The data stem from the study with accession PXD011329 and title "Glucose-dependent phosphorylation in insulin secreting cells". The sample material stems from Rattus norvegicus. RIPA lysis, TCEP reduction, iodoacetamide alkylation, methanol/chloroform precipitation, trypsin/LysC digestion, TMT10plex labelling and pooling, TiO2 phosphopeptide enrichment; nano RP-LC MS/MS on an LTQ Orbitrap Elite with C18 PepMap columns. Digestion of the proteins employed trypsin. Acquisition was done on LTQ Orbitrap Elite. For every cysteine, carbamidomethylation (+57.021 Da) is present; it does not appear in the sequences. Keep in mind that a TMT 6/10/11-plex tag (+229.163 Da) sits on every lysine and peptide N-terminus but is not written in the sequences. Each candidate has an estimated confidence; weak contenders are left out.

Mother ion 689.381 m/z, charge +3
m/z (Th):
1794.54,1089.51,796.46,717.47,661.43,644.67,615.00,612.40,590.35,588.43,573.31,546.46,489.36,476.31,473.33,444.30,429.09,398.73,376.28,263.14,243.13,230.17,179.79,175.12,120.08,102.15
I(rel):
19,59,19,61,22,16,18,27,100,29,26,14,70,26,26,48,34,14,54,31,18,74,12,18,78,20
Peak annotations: 376.28: y1; 489.36: y2; 588.43: y3; 717.47: y4; 444.30: b2; 612.40: b4; 1089.51: b8; 243.13: int. LE; 120.08: immonium F; 230.17: cleaved tag
Proposed sequence: TLPACSDDFLEVLK - almost certain, 99%
Elemental formula: C87[13C]8H154N18[15N]2O28S
Calculated mass: 2065.1171 Da
Share of listed intensity explained: 56%
Backbone bonds with an ion: 7 of 13
Protein: Kinetochore associated 1 (Kntc1, A0A8I6G9X6)
Residues: 504-517
Species: Rattus norvegicus
Observed mass: 2065.121 Da